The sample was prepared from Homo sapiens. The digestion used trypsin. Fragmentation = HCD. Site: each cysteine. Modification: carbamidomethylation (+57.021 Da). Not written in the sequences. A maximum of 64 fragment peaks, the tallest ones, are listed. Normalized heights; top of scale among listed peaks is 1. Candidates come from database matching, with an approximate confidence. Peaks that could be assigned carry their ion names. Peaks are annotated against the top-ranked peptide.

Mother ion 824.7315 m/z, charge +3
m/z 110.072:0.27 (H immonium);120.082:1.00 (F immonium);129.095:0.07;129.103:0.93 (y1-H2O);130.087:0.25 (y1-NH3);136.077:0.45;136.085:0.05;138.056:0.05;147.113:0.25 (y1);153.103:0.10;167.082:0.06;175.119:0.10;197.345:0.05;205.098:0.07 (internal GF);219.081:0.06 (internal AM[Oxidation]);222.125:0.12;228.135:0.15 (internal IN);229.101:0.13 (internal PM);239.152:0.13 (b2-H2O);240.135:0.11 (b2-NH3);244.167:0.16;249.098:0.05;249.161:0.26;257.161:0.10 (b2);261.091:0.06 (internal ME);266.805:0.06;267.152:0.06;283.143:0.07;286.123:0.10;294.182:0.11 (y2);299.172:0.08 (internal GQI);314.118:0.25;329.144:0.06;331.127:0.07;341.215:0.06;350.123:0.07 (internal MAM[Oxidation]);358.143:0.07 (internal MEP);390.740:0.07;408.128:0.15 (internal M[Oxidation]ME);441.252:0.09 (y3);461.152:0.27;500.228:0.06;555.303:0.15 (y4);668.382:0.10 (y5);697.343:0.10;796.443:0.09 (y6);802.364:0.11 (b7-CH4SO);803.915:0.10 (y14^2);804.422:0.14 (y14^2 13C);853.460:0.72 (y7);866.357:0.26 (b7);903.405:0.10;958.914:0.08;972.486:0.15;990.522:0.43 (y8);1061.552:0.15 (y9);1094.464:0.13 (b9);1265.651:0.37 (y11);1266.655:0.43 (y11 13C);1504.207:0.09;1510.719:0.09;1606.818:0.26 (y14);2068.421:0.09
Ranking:
#1 KQMAM[Oxidation]MEPMIGFAHGQINFFK: 0.45
#2 KQMAMM[Oxidation]EPMIGFAHGQINFFK: 0.30
#3 KQM[Oxidation]AMMEPMIGFAHGQINFFK: 0.20
From protein: DCC-interacting protein 13-beta (APPL2, Q8NEU8)
Taxon: Homo sapiens
Observed mass: 2471.173 Da